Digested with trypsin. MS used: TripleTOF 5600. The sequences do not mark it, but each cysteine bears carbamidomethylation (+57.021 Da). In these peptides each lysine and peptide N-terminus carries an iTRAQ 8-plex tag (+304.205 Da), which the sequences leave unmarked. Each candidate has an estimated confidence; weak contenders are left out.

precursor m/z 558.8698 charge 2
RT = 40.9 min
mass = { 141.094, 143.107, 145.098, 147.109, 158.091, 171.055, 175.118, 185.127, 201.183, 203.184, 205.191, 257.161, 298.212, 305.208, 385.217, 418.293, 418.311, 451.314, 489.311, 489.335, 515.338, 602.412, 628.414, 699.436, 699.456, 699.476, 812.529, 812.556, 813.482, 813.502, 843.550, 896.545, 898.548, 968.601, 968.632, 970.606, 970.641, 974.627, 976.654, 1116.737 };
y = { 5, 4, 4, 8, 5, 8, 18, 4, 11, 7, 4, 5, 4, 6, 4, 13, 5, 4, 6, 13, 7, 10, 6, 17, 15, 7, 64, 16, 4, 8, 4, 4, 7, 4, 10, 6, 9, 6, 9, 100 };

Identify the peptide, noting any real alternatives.
LALLQVR (prob. 0.99)

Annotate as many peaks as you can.
158.091: y1-NH3, 175.118: y1, 257.161: y2-NH3, 298.212: internal-ALL, 385.217: y3-NH3, 418.293: b1, 489.335: b2, 515.338: y4, 602.412: b3, 628.414: y5, 699.456: y6, 843.550: b5, 1116.737: p